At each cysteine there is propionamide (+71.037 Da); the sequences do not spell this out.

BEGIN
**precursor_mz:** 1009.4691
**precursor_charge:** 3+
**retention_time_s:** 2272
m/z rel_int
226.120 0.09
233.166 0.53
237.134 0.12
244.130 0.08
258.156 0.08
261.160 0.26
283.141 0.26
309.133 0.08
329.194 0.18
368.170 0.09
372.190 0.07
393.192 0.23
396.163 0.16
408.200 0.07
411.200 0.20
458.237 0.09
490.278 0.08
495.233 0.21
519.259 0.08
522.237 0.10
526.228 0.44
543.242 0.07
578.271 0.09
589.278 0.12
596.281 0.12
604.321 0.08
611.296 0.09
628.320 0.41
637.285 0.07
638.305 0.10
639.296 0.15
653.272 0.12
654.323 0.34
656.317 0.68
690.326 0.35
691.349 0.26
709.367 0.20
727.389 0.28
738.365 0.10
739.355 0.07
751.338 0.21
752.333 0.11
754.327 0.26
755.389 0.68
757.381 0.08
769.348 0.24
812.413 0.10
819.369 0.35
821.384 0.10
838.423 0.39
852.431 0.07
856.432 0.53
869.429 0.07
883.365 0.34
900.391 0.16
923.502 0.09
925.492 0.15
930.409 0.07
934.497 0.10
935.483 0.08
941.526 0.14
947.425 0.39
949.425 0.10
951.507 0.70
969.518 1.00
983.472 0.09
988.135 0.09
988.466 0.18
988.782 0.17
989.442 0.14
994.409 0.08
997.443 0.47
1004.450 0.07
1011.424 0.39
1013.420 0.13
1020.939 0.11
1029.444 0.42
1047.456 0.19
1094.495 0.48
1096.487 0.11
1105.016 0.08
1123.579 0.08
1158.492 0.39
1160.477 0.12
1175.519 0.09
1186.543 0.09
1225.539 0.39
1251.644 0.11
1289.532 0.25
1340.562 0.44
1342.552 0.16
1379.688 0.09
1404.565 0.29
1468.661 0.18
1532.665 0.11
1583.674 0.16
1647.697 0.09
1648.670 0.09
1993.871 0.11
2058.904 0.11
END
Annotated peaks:
| m/z | ion |
|---|---|
| 233.166 | a2+ |
| 237.134 | int HV |
| 244.130 | int DK |
| 258.156 | y2-CH4SO+ |
| 261.160 | b2+ |
| 283.141 | int PGQ |
| 309.133 | int NGH |
| 329.194 | y3-CH4SO+ |
| 372.190 | int QDK |
| 393.192 | y3+ |
| 396.163 | int SNGH |
| 408.200 | int NGHV |
| 411.200 | int PGQQ |
| 458.237 | y4-CH4SO+ |
| 519.259 | b5+ |
| 522.237 | y4+ |
| 526.228 | int PGQQD |
| 589.278 | y5-CH4SO+ |
| 628.320 | a6+ |
| 638.305 | b6-H2O+ |
| 639.296 | b6-NH3+ |
| 653.272 | y5+ |
| 654.323 | int PGQQDK |
| 656.317 | b6+ |
| 690.326 | y6-CH4SO+ |
| 727.389 | a7+ |
| 738.365 | b7-NH3+ |
| 739.355 | b14-NH3++ |
| 754.327 | y6+ |
| 755.389 | b7+ |
| 819.369 | y7-CH4SO+ |
| 838.423 | b8-H2O+ |
| 856.432 | b8+ |
| 869.429 | b16++ |
| 883.365 | y7+ |
| 941.526 | a9+ |
| 947.425 | y8-CH4SO+ |
| 951.507 | b9-H2O+ |
| 969.518 | b9+ |
| 988.135 | prec-CH4SO+++ |
| 988.466 | prec-CH4SO+++ isotope |
| 994.409 | y8-NH3+ |
| 997.443 | y17-CH4SO++ |
| 1011.424 | y8+ |
| 1020.939 | y17-NH3++ |
| 1029.444 | y17++ |
| 1094.495 | y9-CH4SO+ |
| 1123.579 | b11+ |
| 1158.492 | y9+ |
| 1225.539 | y10-CH4SO+ |
| 1251.644 | b12+ |
| 1289.532 | y10+ |
| 1340.562 | y11-CH4SO+ |
| 1379.688 | b13+ |
| 1404.565 | y11+ |
| 1468.661 | y12-CH4SO+ |
| 1532.665 | y12+ |
| 1647.697 | y13+ |
| 1993.871 | y17-CH4SO+ |
Possible sequences:
* FLSNGHVTIPGQQDKDMFQETMEAM(ox)R: confident
Mass error: +4.0 ppm
Intensity explained: 76%
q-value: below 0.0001
Protein's organism: Homo sapiens
Neutral mass: 3025.385 Da
Order taken from the database: F1-L2, S3-G5, P10-G11, A24-R26

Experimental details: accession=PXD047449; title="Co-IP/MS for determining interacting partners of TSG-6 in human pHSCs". The sample is from Homo sapiens. The sample: material: primary hepatic stellate cells; treatment: vehicle (PBS); time: 1 h; extract: anti-His tag co-immunoprecipitation. Digested with trypsin. The fragmentation method was HCD, and the measurements were made on Orbitrap Fusion.